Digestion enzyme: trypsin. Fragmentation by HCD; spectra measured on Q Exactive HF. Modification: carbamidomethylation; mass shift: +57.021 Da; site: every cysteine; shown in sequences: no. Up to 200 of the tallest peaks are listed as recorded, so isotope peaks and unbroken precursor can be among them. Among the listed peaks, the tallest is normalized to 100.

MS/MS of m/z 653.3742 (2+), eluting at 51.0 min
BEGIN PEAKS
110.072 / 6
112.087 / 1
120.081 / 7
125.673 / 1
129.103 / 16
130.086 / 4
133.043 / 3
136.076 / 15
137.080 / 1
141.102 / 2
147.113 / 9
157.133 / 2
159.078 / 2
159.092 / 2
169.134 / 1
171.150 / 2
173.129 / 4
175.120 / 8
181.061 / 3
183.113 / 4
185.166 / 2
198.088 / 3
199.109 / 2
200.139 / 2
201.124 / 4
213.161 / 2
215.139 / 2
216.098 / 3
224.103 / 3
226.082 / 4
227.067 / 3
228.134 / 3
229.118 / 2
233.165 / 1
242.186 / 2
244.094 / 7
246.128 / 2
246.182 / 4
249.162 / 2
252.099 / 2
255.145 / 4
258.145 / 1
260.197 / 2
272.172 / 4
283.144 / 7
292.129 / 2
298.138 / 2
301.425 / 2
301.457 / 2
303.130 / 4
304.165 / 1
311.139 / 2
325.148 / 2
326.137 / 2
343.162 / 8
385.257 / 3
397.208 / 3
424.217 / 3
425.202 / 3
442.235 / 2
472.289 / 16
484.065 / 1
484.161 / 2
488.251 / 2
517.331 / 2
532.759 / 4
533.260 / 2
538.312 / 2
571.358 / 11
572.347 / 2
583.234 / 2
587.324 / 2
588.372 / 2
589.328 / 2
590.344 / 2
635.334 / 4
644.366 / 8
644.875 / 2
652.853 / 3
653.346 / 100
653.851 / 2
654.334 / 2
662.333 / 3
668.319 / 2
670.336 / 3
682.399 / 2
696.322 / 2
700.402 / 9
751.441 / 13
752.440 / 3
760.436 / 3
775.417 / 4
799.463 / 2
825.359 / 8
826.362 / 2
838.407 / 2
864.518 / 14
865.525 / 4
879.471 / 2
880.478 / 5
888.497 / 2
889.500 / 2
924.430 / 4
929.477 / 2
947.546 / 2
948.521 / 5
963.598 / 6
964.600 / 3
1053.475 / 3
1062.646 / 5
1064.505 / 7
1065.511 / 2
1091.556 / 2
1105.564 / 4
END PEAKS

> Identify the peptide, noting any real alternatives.
  QDVVIYQTIVK (0.99)

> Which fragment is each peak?
y_1 at 147.113, y_2 at 246.182, y_5 at 588.372, y_6 at 751.441, y_7 at 864.518, y_8 at 963.598, y_9 at 1062.646, b_2 at 244.094, b_3 at 343.162, b_4 at 442.235, y_1-18 at 129.103, y_1-17 at 130.086, b_2-18 at 226.082, b_2-17 at 227.067, b_3-18 at 325.148, b_3-17 at 326.137, b_4-18 at 424.217, b_4-17 at 425.202, b_8-18 at 929.477, a_2 at 216.098, parent-18^2 at 644.366, Y immonium at 136.076, Y immonium 13C at 137.080, y_6 13C at 752.440, y_7 13C at 865.525, y_8 13C at 964.600

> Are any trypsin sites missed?
None were missed.

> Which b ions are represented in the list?
b2, b3 and b4.

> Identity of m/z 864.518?
m/z 864.518 is identified as y_7, representing the last 7 residues (IYQTIVK), charge 1+.